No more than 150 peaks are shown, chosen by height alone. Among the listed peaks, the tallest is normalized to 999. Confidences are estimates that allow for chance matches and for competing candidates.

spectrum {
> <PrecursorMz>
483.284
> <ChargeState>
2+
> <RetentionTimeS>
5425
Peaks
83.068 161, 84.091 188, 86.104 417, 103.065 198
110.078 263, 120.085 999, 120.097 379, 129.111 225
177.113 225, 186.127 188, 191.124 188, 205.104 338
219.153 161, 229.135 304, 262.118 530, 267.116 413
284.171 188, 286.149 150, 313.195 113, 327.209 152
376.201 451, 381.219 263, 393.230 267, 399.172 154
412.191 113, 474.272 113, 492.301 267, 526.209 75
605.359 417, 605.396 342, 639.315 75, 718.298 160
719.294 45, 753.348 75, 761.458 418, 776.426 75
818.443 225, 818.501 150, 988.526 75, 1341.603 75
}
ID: FGGVLVFAR
Reliability: 0.99
Mods: none
Bonds covered: 6 of 8
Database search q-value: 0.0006
Neutral mass: 964.553 Da
Marked peaks: 120.085 -> a1, 205.104 -> b2, 229.135 -> y2-NH3, 262.118 -> b3, 327.209 -> int GGVL, 376.201 -> y3-NH3, 393.230 -> y3, 474.272 -> b5, 492.301 -> y4, 605.359 -> y5, 761.458 -> y7, 818.501 -> y8

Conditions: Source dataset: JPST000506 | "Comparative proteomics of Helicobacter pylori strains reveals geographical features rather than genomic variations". The sample: organism: Helicobacter pylori. The enzyme used for digestion was trypsin.